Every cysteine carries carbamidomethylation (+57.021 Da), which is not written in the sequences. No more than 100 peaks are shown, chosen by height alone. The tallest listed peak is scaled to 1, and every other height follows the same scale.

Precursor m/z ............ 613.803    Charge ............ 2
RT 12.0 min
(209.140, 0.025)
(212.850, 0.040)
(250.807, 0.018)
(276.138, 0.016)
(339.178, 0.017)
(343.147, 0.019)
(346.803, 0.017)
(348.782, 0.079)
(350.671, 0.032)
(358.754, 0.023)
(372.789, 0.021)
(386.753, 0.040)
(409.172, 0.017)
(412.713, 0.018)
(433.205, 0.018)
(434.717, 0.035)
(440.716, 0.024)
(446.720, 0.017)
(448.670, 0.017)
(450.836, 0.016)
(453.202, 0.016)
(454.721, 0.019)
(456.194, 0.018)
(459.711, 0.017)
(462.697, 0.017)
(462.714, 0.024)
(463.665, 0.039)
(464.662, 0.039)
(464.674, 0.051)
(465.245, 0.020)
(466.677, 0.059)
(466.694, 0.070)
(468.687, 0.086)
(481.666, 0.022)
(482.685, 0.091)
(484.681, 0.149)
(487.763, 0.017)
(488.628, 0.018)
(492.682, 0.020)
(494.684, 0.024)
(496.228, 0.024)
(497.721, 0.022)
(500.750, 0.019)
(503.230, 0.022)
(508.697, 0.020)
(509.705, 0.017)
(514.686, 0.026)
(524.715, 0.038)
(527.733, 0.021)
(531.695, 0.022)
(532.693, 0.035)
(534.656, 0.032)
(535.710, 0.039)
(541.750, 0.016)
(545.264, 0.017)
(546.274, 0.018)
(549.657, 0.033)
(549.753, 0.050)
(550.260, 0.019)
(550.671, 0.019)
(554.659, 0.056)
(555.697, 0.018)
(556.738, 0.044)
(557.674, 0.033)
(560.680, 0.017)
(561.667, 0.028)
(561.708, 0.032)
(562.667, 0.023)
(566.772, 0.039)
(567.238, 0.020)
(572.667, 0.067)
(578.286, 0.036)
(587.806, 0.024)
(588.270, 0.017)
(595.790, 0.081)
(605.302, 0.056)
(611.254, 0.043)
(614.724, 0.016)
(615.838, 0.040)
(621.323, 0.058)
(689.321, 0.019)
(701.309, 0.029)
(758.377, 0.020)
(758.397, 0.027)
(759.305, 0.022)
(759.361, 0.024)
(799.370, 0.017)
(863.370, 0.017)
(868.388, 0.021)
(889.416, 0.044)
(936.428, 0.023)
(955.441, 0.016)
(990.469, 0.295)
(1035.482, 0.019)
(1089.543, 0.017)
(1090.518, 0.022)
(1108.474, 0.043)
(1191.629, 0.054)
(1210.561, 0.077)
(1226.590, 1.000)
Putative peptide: HVTMHTGTASGK 0.85
Modifications: none
Chemical formula: C50H83N17O17S
Calculated monoisotopic mass: 1225.5874 Da
Bond coverage: 7 of 11
From protein: Acyl-[acyl-carrier-protein]--UDP-N-acetylglucosamine O-acyltransferase (lpxA, B8GWR1)
Location: 90-101
Order taken from the database: T6-T8, S10-K12
Peak assignments: parent+ 1226.590; y10+ 990.469; y7+ 621.323; y9+ 889.416; a2+ 209.140; b9+ 936.428; b10-H2O++ 503.230; y8+ 758.377; b6-H2O+ 689.321; b8++ 433.205; y11+ 1089.543; b9-H2O++ 459.711; y11++ 545.264; b5-H2O+ 588.270

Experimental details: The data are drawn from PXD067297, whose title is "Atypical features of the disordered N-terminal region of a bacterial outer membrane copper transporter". The sample derives from Caulobacter vibrioides NA1000. Sample conditions: strain: NA1000; medium: PYE. enzyme=trypsin. Spectrometer: timsTOF Pro.